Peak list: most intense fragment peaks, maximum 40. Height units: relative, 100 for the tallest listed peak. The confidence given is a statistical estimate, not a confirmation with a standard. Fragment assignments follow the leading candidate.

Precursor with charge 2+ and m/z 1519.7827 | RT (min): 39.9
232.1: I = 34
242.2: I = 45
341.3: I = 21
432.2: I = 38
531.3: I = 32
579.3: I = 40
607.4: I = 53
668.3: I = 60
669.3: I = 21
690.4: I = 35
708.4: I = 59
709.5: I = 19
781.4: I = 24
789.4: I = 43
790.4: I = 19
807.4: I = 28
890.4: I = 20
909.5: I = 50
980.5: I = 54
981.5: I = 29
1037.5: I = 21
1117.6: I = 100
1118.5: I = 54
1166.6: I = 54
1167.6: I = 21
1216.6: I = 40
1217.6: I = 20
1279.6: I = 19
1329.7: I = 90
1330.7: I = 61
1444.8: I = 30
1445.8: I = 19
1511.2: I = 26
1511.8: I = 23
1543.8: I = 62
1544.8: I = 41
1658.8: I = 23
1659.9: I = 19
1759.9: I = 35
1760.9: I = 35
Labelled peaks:
232.1 → y2+
432.2 → y4+
531.3 → y5+
668.3 → y6+
781.4 → y7+
909.5 → y8+
980.5 → y9+
1117.6 → y10+
1216.6 → y11+
1329.7 → y12+
1444.8 → y13+
1543.8 → y14+
1658.8 → y15+
1759.9 → y16+
242.2 → b2+
341.3 → b3+
607.4 → b5+
708.4 → b6+
807.4 → b7+
1037.5 → b9+
1166.6 → b10+
1279.6 → b11+
690.4 → b6-H2O+
789.4 → b7-H2O+
890.4 → b8-H2O+
669.3 → y6+ M+1
709.5 → b6+ M+1
981.5 → y9+ M+1
1118.5 → y10+ M+1
1167.6 → b10+ M+1
1217.6 → y11+ M+1
1330.7 → y12+ M+1
1445.8 → y13+ M+1
1544.8 → y14+ M+1
1659.9 → y15+ M+1
1760.9 → y16+ M+1
Best candidate: LQVEHTVTEEITDVDLVHAQIHVAEGR, probability 99%
PTMs: none | Monoisotopic mass: 3037.5469 Da | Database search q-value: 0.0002 | Protein's organism: Homo sapiens | Measured neutral mass: 3037.551 Da | Order taken from the database: L1-Q2, E4-H5, T8-E9, A24-E25, G26-R27

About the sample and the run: The sample comes from Homo sapiens. The digestion used trypsin. Fragmentation: HCD; instrument: LTQ Orbitrap. Low-resolution MS/MS; allow 0.5 m/z on fragment masses.